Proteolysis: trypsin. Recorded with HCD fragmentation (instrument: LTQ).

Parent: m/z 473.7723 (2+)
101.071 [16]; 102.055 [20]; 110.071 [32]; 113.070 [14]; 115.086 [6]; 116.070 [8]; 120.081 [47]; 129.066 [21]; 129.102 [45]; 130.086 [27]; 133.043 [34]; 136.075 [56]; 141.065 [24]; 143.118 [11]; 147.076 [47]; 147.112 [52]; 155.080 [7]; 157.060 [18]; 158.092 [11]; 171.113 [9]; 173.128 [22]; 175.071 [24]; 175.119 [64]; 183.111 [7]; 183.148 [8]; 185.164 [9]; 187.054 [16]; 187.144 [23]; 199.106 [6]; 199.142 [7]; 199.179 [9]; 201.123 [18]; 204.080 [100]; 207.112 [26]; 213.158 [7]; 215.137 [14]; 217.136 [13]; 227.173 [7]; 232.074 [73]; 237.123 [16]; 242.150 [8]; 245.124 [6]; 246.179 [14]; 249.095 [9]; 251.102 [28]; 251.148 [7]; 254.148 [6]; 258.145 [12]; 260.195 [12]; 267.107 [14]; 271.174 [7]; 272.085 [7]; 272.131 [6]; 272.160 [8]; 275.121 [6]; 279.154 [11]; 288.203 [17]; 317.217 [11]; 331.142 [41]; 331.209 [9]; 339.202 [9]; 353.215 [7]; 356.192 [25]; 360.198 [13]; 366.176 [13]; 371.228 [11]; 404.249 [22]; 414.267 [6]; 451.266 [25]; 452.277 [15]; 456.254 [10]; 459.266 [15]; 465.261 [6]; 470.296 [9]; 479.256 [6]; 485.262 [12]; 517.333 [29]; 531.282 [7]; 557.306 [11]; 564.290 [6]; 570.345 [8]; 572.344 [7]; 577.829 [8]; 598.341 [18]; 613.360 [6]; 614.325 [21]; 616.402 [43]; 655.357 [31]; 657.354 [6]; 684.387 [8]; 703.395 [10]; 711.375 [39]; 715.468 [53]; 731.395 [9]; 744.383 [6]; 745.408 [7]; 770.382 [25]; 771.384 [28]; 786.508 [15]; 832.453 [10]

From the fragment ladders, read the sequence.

The precursor has m/z 473.7723 and charge 2+, which gives a neutral mass of 945.530 Da.

y ions in order from the C-terminus, measured from water plus a proton (19.018):
y1 147.112: +128.094 = K
y2 246.179: +99.067 = V
y3 317.217: +71.038 = A
y4 404.249: +87.032 = S
y5 517.333: +113.084 = L/I
y6 616.402: +99.069 = V
y7 715.468: +99.066 = V
y8 786.508: +71.040 = A
How far from the last y ion to MH+? 160.03 = C(+57.02)

b-ion ladder, read starting at the N-terminus, from a single proton (1.007):
b2 232.074: +231.067 = possibly A + C(+57.02) (order not shown)
b3 331.142: +99.068 = V

The peptide matched here is C[Carbamidomethyl]AVVLSAVK; its mass is calculated as 945.532 Da. The ladders do not distinguish L from I.

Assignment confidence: 99%
Ions assigned:
| m/z | ion |
|---|---|
| 147.112 | y1 |
| 246.179 | y2 |
| 317.217 | y3 |
| 404.249 | y4 |
| 517.333 | y5 |
| 616.402 | y6 |
| 715.468 | y7 |
| 786.508 | y8 |
| 232.074 | b2 |
| 331.142 | b3 |
| 129.102 | y1-H2O |
| 130.086 | y1-NH3 |
| 133.043 | a1 |
| 204.080 | a2 |
| 465.261 | prec-NH3 2+ |
| 254.148 | internal LSA-H2O |
| 258.145 | internal SAV |
| 272.160 | internal LSA |
| 371.228 | internal VLSA |